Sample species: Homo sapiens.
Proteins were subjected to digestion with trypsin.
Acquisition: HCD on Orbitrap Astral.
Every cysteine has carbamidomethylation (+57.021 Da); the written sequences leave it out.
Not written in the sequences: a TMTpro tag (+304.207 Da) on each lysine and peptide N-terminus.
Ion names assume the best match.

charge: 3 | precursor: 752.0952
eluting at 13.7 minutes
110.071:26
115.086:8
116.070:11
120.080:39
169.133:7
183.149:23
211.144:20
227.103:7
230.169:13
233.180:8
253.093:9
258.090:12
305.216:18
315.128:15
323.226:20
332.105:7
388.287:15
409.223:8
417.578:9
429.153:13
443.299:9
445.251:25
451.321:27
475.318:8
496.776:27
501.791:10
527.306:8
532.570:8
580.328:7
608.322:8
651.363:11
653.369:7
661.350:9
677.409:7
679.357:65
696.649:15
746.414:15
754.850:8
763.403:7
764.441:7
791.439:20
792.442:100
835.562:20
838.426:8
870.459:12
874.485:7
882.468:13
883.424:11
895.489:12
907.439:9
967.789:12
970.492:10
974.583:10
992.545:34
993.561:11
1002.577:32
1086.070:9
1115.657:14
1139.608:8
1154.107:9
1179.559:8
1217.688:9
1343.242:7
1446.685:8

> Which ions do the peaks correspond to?
y1 451.32; y5 895.49; y6 992.55; y6++ 496.78; y7 1139.61; b3 608.32; b4 679.36; b5 792.44; b7 1002.58; b8 1115.66; b4-H2O 661.35; a3 580.33; a4 651.36; a5 764.44; a7 974.58; p-NH3+++ 746.41; int. LP-CO 183.15; int. LP 211.14; int. PC 258.09; int. PCGN 429.15; imm F 120.08; whole tag 305.22

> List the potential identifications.
ESSALPLLFPCGNLK
Conf.: high, 99%
Lower-ranked matches: none

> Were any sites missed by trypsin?
Missed sites: 0.

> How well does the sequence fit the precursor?
Calculated m/z: 752.0969; error: -2.2 ppm.

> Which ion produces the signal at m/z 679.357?
The peak at m/z 679.357 is b4: the first 4 residues (ESSA), charge 1+.

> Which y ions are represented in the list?
y1, y5, y6 and y7.